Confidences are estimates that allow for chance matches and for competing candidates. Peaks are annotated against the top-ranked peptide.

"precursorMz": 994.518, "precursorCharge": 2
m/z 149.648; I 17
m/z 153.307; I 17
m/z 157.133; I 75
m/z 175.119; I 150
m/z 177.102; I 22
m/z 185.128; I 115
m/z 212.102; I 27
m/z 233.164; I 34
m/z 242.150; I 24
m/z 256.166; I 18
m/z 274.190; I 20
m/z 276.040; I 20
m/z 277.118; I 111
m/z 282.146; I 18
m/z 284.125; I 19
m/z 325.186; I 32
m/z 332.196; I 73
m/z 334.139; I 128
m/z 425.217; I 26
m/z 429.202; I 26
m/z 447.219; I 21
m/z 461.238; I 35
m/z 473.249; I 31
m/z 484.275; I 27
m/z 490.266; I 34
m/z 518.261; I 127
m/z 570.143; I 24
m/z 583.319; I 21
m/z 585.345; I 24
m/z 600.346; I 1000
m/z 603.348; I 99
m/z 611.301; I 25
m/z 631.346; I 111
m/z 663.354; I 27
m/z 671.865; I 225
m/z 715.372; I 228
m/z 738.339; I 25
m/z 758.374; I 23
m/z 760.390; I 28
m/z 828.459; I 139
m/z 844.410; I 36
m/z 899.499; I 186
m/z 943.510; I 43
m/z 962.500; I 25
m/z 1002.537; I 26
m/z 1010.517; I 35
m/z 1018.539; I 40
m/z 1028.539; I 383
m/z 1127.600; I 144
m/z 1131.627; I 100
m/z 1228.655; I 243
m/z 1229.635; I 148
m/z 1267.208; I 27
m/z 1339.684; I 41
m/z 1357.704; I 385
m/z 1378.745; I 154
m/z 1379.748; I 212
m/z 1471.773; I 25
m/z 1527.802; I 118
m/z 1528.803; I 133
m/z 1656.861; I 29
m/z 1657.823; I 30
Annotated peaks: y(1) 175.119; y(2) 274.190; y(5) 600.346; y(6) 715.372; y(7) 828.459; y(8) 899.499; y(9) 1028.539; y(10) 1127.600; y(11) 1228.655; y(12) 1357.704; y(14) 1527.802; y(15) 1656.861; b(2) 185.128; b(3) 332.196; b(4) 461.238; b(5) 518.261; b(6) 631.346; b(7) 760.390; y(5)-17 583.319; y(9)-18 1010.517; y(12)-18 1339.684; a(2) 157.133; a(5) 490.266; a(6) 603.348; internal FE 277.118; internal FEG 334.139; internal EGIE 429.202; y(14)+i 1528.803
Candidate peptides:
  ALFEGIETVEAIDPQTVR, probability 99%
PTMs: none
Monoisotopic mass: 1987.0262 Da
Bond coverage: 14 of 17
Source protein: Extracellular solute-binding protein, family 5 (Pden_0810, A1B078)
Order taken from the database: A1-L2, P14-T16

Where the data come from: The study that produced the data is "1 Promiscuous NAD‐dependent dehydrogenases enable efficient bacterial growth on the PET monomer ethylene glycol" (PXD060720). Organism: Paracoccus denitrificans SD1. The sample: material: cells. Digestion protease: trypsin. MS2 spectra: HCD, acquired on Orbitrap Exploris 480.